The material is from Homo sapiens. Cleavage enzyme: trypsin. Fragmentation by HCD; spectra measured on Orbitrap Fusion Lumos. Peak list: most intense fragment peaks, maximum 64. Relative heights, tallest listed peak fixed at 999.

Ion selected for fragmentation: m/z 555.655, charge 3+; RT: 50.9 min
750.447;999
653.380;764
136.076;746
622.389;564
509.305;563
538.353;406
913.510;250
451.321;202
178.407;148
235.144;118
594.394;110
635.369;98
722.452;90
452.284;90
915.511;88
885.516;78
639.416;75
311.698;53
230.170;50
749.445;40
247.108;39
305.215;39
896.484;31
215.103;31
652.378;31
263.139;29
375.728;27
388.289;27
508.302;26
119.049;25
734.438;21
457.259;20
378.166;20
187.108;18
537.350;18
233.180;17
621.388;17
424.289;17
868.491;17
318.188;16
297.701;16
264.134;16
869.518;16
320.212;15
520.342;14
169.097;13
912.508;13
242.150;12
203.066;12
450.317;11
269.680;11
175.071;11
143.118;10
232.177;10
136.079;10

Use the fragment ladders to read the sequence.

The precursor sits at m/z 555.655 with charge 3+, so the neutral mass is 1663.943 Da.

y series | from C-terminus | start H2O + H+ (19.018):
y1 451.321: +432.303 = K(+304.21)
y2 538.353: +87.032 = S
y3 653.380: +115.027 = D
y5 915.511: +262.131 = a gap consistent with V + Y
From: last y ion; to: whole peptide (MH+); difference: 749.44 = an unread stretch

The b-ion series, read from the N-terminus, with a start of 1.007 (one proton):
b1 452.284: +451.277 = F with the terminal +304.21
b2 509.305: +57.021 = G
b3 622.389: +113.084 = L/I
b4 750.447: +128.058 = Q
b5 913.510: +163.063 = Y

Joining the ladders at b 913.510 and y 653.380: 99.07 = V

[TMTpro]-FGLQYVDSK[TMTpro], calculated mass 1663.943 Da, is the peptide that was matched. These steps cannot tell L from I.

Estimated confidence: 0.99
Peak annotations: {"y_1": 451.321, "y_2": 538.353, "y_2²⁺": 269.680, "y_3": 653.380, "y_5": 915.511, "b_1": 452.284, "b_2": 509.305, "b_3": 622.389, "b_4": 750.447, "b_5": 913.510, "y_2-H2O": 520.342, "y_3-H2O": 635.369, "y_3-H2O²⁺": 318.188, "y_4-H2O": 734.438, "b_5-NH3": 896.484, "a_1": 424.289, "a_3": 594.394, "a_4": 722.452, "a_5": 885.516, "internal DS-CO": 175.071, "internal VD-CO": 187.108, "internal DS": 203.066, "internal VD": 215.103, "internal YV-CO": 235.144, "internal LQ": 242.150, "internal YV": 263.139, "internal YVD": 378.166, "immonium Y": 136.076, "intact tag": 305.215}